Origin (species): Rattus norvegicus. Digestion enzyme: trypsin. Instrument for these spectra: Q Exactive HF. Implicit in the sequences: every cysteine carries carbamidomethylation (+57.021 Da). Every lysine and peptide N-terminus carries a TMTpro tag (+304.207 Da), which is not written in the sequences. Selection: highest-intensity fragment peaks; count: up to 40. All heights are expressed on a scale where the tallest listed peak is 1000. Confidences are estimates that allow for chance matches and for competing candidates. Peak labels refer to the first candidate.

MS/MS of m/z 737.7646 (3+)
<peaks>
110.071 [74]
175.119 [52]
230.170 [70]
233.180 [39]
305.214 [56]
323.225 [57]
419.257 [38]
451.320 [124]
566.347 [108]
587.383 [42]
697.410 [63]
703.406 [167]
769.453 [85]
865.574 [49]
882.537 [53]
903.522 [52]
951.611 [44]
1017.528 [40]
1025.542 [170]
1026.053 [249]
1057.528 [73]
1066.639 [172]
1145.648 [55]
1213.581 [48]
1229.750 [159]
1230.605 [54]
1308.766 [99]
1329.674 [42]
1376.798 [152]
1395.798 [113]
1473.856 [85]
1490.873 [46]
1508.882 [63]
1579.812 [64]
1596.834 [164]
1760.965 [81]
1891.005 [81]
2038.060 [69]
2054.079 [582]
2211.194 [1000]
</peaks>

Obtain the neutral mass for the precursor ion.
Applying (m/z − 1.00728) × 3 yields 2210.272 Da.

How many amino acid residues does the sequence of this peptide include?
11 amino acid residues.

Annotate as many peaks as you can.
y1 +K = 451.320, y2 +D = 566.347, y3 +H = 703.406, y5 +SL = 903.522, y7 +IE = 1145.648, b3 +VKD = 951.611, b4 +D = 1066.639, b6 +IE = 1308.766, b7 +S = 1395.798, b8 +L = 1508.882, b10 +HD = 1760.965, b8-H2O = 1490.873, Imm-H = 110.071, tag ion = 305.214

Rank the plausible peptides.
1. VKDDIESLHDK 0.99

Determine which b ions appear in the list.
b3, b4, b6, b7, b8 and b10.